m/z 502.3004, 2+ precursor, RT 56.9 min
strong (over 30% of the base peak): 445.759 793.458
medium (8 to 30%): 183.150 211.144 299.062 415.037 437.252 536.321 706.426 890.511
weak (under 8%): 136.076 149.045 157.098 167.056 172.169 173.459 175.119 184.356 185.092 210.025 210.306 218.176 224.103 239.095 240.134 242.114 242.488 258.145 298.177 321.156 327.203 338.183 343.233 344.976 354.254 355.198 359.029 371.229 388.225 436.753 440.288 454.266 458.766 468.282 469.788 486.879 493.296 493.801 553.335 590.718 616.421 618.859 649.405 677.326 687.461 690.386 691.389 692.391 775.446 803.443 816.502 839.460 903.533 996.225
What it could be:
- LPSGLVVYR - 99%
Modified residues: none
Chemical formula: C47H78N12O12
Calculated mass: 1002.5862 Da
Precursor mass error: +0.0 ppm
Share of listed intensity explained: 76%
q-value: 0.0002
Protein match: DUF1015 domain-containing protein (cbdbA578, A0A916KM30)
Protein positions: 425-433
Order not shown by the fragments: none
Matched peaks:
imm. Y 136.076
int. PS-CO 157.098
y1 175.119
a2 183.150
int. PS 185.092
b2 211.144
int. PSG-H2O 224.103
int. SGL-H2O 240.134
int. PSG 242.114
int. SGL 258.145
b3 298.177
y2-NH3 321.156
a4 327.203
y2 338.183
b4 355.198
y7-H2O²⁺ 388.225
y8-H2O²⁺ 436.753
y3 437.252
a5 440.288
y8²⁺ 445.759
int. PSGLV 454.266
b5 468.282
prec-H2O²⁺ 493.296
prec-H2O²⁺ isotope 493.801
y4 536.321
int. PSGLVV 553.335
y5 649.405
y6 706.426
y7-H2O 775.446
y7 793.458
y8 890.511

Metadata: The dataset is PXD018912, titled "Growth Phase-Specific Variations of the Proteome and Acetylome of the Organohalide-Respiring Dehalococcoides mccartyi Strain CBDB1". Species of origin: Dehalococcoides mccartyi CBDB1. Urea lysis with freeze/thaw and sonication, DTT/IAA, trypsin digestion, C18 desalting; acetyl-lysine peptides enriched with PTMScan antibody beads; nanoLC C18 100 min gradient, Orbitrap Fusion or Q Exactive HF, HCD data-dependent acquisition. The peptides result from digestion with trypsin.